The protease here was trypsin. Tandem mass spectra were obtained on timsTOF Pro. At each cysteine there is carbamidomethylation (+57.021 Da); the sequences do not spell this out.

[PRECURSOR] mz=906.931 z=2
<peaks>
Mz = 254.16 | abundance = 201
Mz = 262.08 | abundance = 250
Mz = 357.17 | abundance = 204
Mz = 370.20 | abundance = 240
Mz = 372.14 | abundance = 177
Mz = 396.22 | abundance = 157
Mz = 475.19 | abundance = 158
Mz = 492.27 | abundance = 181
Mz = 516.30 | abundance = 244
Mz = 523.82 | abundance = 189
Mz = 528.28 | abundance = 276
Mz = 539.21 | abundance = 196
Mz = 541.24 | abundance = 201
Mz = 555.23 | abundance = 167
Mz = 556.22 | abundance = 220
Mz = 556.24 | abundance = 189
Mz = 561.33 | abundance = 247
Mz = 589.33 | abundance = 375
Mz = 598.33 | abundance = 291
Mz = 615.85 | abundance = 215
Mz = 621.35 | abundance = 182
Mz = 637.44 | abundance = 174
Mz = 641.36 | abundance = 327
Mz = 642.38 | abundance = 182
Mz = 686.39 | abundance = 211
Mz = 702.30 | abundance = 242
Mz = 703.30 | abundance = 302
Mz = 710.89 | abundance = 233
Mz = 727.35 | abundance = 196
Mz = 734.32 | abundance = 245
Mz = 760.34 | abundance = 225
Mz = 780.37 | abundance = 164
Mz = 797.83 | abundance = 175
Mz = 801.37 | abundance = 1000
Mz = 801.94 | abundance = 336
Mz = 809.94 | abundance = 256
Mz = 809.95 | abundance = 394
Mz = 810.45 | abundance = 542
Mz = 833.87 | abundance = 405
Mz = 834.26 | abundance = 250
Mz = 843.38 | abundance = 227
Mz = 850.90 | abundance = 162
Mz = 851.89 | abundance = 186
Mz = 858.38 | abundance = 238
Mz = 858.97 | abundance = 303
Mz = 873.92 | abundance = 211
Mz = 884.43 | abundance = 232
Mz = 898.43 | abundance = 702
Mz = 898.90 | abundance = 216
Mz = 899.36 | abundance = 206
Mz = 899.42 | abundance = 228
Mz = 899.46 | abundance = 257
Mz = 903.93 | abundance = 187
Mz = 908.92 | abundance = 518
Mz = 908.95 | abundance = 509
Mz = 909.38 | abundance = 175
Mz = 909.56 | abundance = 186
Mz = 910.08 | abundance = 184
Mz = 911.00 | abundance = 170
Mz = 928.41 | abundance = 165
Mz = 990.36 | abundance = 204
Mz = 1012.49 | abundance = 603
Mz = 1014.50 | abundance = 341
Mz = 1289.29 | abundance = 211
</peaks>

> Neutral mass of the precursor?
1811.847 Da, obtained as 2 × (m/z − 1.00728).

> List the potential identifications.
ISCGHFVGPGCLPHFK (0.99)

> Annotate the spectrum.
528.28 y4, 555.23 b5, 641.36 y5, 702.30 b6, 760.34 b14++, 801.37 b7, 833.87 b15++, 858.38 b8, 898.43 prec-NH3++, 1012.49 y9